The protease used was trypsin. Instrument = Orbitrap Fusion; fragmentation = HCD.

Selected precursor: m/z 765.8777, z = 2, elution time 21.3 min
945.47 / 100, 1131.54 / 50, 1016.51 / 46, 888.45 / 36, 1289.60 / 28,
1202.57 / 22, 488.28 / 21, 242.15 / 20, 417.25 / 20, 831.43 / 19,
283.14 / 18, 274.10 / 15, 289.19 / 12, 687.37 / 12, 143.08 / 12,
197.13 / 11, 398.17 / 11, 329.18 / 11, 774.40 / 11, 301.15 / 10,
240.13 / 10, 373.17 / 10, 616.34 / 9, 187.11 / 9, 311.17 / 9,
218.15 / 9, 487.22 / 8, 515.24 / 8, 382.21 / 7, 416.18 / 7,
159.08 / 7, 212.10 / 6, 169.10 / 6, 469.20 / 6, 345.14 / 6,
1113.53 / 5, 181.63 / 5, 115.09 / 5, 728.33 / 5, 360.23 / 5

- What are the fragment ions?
  y2 +AK (218.15), y3 +A (289.19), y4 +A (360.23), y5 +G (417.25), y6 +A (488.28), y7 +Q (616.34), y8 +A (687.37), y9 +S (774.40), y10 +G (831.43), y11 +G (888.45), y12 +G (945.47), y13 +A (1016.51), y14 +D (1131.54), y15 +A (1202.57), y16 +S (1289.60), b2 +AA (143.08), b3 +V (242.15), b4 +S (329.18), b6 +AD (515.24), y14-H2O (1113.53), b4-H2O (311.17), b5-H2O (382.21), a2 (115.09), int(SA) (159.08), int(VS-H2O) (169.10), int(VS) (187.11), int(SAD) (274.10), int(SADA) (345.14), int(VSAD) (373.17)

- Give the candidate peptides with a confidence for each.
  AAVSADAGGGSAQAGAAAK, 99%

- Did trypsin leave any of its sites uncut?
  Zero.

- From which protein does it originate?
  Large ribosomal subunit protein uL10x (RPP0C, P57691), residues 282 to 300 (not unique: other genes encoding it, 2).

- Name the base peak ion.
  m/z 945.47 is y12: the last 12 residues (GGGSAQAGAAAK), charge 1+.